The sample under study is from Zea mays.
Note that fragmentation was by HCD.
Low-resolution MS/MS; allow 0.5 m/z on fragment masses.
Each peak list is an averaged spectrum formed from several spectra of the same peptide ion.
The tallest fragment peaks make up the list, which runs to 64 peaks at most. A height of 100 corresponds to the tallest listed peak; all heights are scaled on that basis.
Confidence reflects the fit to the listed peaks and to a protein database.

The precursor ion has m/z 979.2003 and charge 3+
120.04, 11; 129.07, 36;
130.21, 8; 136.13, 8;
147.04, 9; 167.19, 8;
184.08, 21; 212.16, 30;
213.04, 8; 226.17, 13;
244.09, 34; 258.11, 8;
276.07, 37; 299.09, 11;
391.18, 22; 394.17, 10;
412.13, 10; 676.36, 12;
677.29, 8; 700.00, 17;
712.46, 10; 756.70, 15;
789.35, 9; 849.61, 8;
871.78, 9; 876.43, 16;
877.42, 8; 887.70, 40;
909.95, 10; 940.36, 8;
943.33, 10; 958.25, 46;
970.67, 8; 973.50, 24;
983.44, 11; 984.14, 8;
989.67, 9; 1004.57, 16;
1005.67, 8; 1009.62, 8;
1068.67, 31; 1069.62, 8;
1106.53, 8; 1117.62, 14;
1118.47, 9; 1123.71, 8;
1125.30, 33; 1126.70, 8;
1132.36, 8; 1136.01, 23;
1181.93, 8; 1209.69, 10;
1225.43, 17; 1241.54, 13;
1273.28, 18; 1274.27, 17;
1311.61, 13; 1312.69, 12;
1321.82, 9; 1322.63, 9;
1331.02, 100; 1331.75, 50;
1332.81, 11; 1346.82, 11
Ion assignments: y1 +K 147.04, y2 +P 244.09, y3 +F 391.18, y6 +GLD 676.36, y7 +L 789.35, y8 +S 876.43, y9 +Q 1004.57, y10 +L 1117.62, y12 +GH 1311.61, y16++ 871.78, y17++ +H 940.36, y18++ +S 983.44, y20++ +GL 1068.67, y21++ +L 1125.30, y22++ +I 1181.93, y23++ +S 1225.43, y25++ +PN 1331.02, y25+++ 887.70, b2 +M(ox)K 276.07, b13++ 700.00, b14++ +L 756.70, b17++ +LGH 909.95, b25++ 1346.82, y1-H2O 129.07, y2-H2O 226.17, y25-H2O++ 1321.82, b2-H2O 258.11, b24++ or y24-H2O++ 1273.28, prec-H2O+++ 973.50, imm. F 120.04, y8 13C 877.42, y9 13C 1005.67, y10 13C 1118.47, y12 13C 1312.69
Matches:
#1 M(ox)KPNSILGLSHGFLLGHLQSLGLDFPK - confident
Molecular formula: C135H215N35O36S
Monoisotopic mass: 2934.5790 Da
Bond coverage: 19 of 26